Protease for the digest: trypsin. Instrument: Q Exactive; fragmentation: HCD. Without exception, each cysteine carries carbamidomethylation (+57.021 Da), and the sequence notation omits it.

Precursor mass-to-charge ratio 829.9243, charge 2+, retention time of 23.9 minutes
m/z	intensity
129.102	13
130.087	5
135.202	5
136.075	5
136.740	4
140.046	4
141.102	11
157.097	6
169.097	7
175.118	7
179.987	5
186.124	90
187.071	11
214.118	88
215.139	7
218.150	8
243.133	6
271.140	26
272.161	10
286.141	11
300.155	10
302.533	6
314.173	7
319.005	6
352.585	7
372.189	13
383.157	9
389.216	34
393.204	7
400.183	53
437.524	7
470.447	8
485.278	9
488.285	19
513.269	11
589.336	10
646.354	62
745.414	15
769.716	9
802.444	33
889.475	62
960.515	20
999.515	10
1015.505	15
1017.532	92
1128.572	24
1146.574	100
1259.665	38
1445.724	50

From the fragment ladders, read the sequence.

Precursor m/z 829.9243, charge 2+, neutral mass 1657.834 Da.

Start at 19.018 (water plus a proton) and follow the y series from the C-terminus:
y2 218.150: +199.132 = a gap that fits A + K (order open)
y4 389.216: +171.066 = a gap that fits G + N (order open)
y5 488.285: +99.069 = V
y6 589.336: +101.051 = T
y7 646.354: +57.018 = G
y8 745.414: +99.060 = V
y9 802.444: +57.030 = G
y10 889.475: +87.031 = S
y11 960.515: +71.040 = A
y12 1017.532: +57.017 = G
y13 1146.574: +129.042 = E
y14 1259.665: +113.091 = L/I
y16 1445.724: +186.059 = a gap that fits A + D, or E + G (order open)
The last y ion falls 213.12 short of MH+, which corresponds to a gap that fits G + R, or N + V (order open)

Start at 1.007 (a proton) and follow the b series from the N-terminus:
b2 214.118: +213.111 = a gap that fits G + R, or N + V (order open)
b3 271.140: +57.022 = G
b4 400.183: +129.043 = E
b5 513.269: +113.086 = L/I

What the steps support is (213.111 Da)GELEGASGVGTV(171.066 Da)(199.132 Da); they leave the rest open. Read L as L or I.

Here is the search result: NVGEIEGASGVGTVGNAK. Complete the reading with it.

- NV: calculated 213.111, observed 213.111
- GN: calculated 171.064, observed 171.066
- AK: calculated 199.132, observed 199.132
The peptide's calculated mass is 1657.827 Da.

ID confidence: 0.99
Explained peaks:
129.102: y(1)-H2O
130.087: y(1)-NH3
157.097: internal VG
186.124: a(2)
187.071: internal GE
214.118: b(2)
215.139: internal EI-CO
218.150: y(2)
243.133: internal EI
271.140: b(3)
286.141: internal VGE
300.155: internal GEI
372.189: y(4)-NH3
383.157: b(4)-NH3
389.216: y(4)
400.183: b(4)
488.285: y(5)
513.269: b(5)
589.336: y(6)
646.354: y(7)
745.414: y(8)
802.444: y(9)
889.475: y(10)
960.515: y(11)
999.515: y(12)-H2O
1017.532: y(12)
1128.572: y(13)-H2O
1146.574: y(13)
1259.665: y(14)
1445.724: y(16)